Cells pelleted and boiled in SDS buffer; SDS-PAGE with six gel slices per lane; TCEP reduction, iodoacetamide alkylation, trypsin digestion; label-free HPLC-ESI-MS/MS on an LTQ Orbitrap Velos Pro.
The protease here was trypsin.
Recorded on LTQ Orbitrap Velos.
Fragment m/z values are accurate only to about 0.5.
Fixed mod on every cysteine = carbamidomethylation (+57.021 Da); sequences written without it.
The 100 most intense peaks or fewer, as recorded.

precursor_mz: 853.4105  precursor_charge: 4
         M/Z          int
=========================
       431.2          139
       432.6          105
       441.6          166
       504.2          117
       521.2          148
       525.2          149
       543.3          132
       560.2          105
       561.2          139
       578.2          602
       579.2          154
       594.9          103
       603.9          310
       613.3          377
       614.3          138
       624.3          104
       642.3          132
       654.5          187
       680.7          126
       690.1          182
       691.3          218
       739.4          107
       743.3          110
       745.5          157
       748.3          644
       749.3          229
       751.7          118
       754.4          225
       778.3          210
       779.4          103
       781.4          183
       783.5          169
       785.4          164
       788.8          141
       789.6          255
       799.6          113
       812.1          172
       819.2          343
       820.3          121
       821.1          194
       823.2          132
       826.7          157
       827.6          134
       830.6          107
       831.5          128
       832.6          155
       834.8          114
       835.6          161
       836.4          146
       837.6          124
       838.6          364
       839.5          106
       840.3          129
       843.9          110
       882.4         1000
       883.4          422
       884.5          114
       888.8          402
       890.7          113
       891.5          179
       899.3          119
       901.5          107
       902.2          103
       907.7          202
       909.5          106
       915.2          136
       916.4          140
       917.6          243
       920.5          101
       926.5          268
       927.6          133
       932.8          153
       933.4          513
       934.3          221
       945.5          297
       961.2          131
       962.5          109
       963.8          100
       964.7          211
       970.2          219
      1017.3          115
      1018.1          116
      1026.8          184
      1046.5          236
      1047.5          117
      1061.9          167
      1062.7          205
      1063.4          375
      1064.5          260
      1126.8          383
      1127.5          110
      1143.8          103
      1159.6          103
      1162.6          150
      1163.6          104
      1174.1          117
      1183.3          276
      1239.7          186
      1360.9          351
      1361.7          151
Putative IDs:
  RAAGEQPATPQVTAEDASASLAELLNAGLGGSDNE, 0.99
Mods: none
Calculated mass: 3409.6233 Da
Mass error: -3.1 ppm
Matched intensity: 50%
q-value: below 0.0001
Measured neutral mass: 3409.613 Da
Stretches of unproven order: R1-Q6, P7-A8, P10-V12, A17-A19, A22-E23, G31-E35
Labelled peaks: 521.2: y5, 578.2: y6, 691.3: y7, 748.3: y8, 819.2: y9, 933.4: y10, 1046.5: y11, 1159.6: y12, 613.3: b6, 781.4: b8, 882.4: b9, 603.9: b12++, 654.5: b13++, 690.1: b14++, 754.4: b15++, 812.1: b16++, 926.5: b19++, 970.2: b20++, 1026.8: b21++, 1126.8: b23++, 1183.3: b24++, 1239.7: b25++, 1360.9: b28++, 560.2: y6-H2O, 561.2: y6-NH3, 916.4: y10-NH3, 962.5: b10-NH3, 838.6: b17-H2O++, 579.2: y6 isotope, 614.3: b6 isotope, 749.3: y8 isotope, 820.3: y9 isotope, 883.4: b9 isotope, 934.3: y10 isotope, 1047.5: y11 isotope